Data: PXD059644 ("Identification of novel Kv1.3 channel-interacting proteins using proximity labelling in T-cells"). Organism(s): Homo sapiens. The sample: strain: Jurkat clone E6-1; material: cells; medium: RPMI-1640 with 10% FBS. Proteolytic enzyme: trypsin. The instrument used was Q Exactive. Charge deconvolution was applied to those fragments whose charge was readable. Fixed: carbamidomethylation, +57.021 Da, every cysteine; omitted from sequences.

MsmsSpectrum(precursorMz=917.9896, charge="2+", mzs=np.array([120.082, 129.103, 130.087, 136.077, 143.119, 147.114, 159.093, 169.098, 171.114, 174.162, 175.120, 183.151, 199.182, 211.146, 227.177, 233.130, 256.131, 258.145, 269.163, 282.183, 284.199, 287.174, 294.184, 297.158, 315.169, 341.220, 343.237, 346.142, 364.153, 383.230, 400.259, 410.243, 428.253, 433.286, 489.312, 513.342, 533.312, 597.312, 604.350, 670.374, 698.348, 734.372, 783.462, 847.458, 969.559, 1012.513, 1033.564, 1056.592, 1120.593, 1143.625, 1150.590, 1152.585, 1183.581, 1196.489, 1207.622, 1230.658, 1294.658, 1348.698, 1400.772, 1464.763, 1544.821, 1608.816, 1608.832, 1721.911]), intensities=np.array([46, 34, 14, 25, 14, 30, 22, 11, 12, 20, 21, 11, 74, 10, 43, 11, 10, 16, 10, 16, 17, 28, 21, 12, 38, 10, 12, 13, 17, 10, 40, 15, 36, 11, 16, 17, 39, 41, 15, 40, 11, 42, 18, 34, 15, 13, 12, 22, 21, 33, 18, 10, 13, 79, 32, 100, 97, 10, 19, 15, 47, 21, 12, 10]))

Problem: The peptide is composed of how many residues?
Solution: Residue count: 18.

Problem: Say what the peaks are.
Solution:
147.114 → y1
294.184 → y2
597.312 → y5
734.372 → y6
847.458 → y7
1033.564 → y9
1120.593 → y10
1207.622 → y11
1294.658 → y12
1464.763 → y14
1608.816 → y16
1721.911 → y17
227.177 → b2
284.199 → b3
428.253 → b5
129.103 → y1-H2O
130.087 → y1-NH3
533.312 → y5-CH4SO
670.374 → y6-CH4SO
783.462 → y7-CH4SO
969.559 → y9-CH4SO
1056.592 → y10-CH4SO
1143.625 → y11-CH4SO
1230.658 → y12-CH4SO
1400.772 → y14-CH4SO
1544.821 → y16-CH4SO
410.243 → b5-H2O
199.182 → a2
400.259 → a5
258.145 → internal-LGS
315.169 → internal-LGSG
120.082 → immonium F

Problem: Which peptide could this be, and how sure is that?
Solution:
  ILGSGISSSSVLHGM[Oxidation]VFK (confidence 99%)

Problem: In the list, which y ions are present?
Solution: y1, y2, y5, y6, y7, y9, y10, y11, y12, y14, y16 and y17.

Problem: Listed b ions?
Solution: b2, b3 and b5.

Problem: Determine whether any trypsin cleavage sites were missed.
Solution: None were missed.